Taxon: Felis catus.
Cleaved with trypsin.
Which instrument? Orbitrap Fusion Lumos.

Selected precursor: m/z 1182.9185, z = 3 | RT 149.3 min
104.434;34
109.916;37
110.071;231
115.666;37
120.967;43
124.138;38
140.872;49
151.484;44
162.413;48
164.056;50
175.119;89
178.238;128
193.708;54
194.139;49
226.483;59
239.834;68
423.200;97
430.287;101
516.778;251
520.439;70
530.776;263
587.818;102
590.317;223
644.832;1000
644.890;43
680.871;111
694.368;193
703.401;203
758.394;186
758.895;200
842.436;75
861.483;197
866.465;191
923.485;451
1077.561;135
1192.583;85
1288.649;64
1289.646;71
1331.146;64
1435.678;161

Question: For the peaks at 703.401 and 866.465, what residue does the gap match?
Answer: Taking the difference yields 163.064, in agreement with tyrosine (Y), residue mass 163.063.

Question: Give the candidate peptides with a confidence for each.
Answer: [+229.1629]-TVC[+57.0215]IYGHLDVQPAALEDGWDSEPFTLVER, probability 99%

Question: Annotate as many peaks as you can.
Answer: 175.119 y1; 861.483 y7; 1077.561 y9; 1192.583 y10; 1435.678 y12; 430.287 b2; 590.317 b3; 703.401 b4; 866.465 b5; 923.485 b6; 530.776 b7^2+; 1288.649 b9; 644.832 b9^2+; 694.368 b10^2+; 758.394 b11^2+; 842.436 b13^2+; 423.200 GHLD internal; 110.071 H immonium; 758.895 b11^2+ isotope; 1289.646 b9 isotope

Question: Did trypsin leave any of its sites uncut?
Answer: No missed cleavages.

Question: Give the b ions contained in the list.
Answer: b2, b3, b4, b5, b6, b7, b9, b10, b11 and b13.

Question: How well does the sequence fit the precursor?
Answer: The computed m/z is 1182.9186; the error is therefore -0.1 ppm.